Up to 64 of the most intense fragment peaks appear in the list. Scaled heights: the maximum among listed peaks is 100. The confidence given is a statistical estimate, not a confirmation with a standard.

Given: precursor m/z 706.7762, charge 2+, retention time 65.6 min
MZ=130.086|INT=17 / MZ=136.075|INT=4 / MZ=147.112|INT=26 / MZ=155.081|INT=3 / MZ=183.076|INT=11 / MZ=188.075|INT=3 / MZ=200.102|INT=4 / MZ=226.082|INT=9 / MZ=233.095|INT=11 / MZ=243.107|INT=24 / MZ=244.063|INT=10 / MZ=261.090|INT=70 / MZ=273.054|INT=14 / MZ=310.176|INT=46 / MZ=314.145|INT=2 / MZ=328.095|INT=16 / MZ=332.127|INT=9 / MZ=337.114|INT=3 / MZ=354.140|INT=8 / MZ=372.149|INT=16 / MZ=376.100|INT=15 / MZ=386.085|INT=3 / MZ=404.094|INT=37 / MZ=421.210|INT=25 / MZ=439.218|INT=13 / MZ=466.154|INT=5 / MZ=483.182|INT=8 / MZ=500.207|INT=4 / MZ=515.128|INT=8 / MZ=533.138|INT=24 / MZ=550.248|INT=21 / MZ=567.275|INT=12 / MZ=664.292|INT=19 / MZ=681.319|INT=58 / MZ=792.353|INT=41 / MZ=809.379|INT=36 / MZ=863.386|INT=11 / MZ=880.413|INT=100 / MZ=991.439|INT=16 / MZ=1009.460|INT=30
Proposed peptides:
1. C[Pyro-carbamidomethyl]EMEAQNQEYK: medium, 75%
Precursor neutral mass: 1411.538 Da
Fragment ions: y7 at 880.413 | internal-EM at 261.090 | y5 at 681.319 | y2 at 310.176 | y6-NH3 at 792.353 | b3 at 404.094 | y6 at 809.379 | y8 at 1009.460 | y1 at 147.112 | y3-H2O at 421.210 | b4 at 533.138 | internal-QN at 243.107 | y4-NH3 at 550.248 | y5-NH3 at 664.292 | y1-NH3 at 130.086 | y8-H2O at 991.439 | internal-NQE at 372.149 | a3 at 376.100 | b2 at 273.054 | y3 at 439.218 | y4 at 567.275 | y7-NH3 at 863.386 | internal-EM-CO at 233.095 | internal-MEA at 332.127 | b4-H2O at 515.128 | internal-NQE-H2O at 354.140 | internal-AQ at 200.102 | imm Y at 136.075 | internal-QNQE at 500.207 | b3-H2O at 386.085 | internal-AQN at 314.145

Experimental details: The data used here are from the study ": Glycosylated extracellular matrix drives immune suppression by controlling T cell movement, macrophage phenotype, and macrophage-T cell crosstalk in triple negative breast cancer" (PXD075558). The analysed material came from Homo sapiens. Protease: trypsin. Instrument = Q Exactive.